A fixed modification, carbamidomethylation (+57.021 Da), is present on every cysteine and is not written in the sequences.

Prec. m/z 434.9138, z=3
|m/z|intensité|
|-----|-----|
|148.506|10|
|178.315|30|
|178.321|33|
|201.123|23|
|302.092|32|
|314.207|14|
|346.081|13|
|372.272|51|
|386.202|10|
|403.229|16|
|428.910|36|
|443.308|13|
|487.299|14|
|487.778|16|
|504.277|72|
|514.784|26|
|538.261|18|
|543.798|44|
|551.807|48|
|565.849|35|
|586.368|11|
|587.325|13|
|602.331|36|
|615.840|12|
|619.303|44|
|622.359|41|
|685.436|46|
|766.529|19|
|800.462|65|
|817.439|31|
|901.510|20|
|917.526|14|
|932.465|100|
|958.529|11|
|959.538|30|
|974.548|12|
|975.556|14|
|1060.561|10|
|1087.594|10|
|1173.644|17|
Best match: VTQGTDVVDKIK
Chance of being right: 99%
Modifications: none; Theoretical neutral mass: 1301.7191 Da; Intensity explained: 73%; Bonds covered: 11 of 11; Residues whose order the peaks leave open: none
Identified fragments:
- 917.526: y8
- 974.548: y9
- 487.778: y9++
- 551.807: y10++
- 602.331: y11++
- 372.272: z3
- 487.299: z4
- 586.368: z5
- 685.436: z6
- 800.462: z7
- 901.510: z8
- 958.529: z9
- 543.798: z10++
- 201.123: b2
- 386.202: b4
- 403.229: c4
- 504.277: c5
- 619.303: c6
- 817.439: c8
- 932.465: c9
- 1060.561: c10
- 1173.644: c11
- 587.325: c11++
- 959.538: z9+H
- 1087.594: z10+H
- 428.910: parent-H2O+++
- 975.556: y9 isotope

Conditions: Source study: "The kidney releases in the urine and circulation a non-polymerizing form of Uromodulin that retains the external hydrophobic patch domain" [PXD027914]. Experimental condition: organism: Homo sapiens; method: Orbitrap Fusion Lumos, trypsin digest, EThcD. Proteins were digested with trypsin. Precursors were fragmented using EThcD.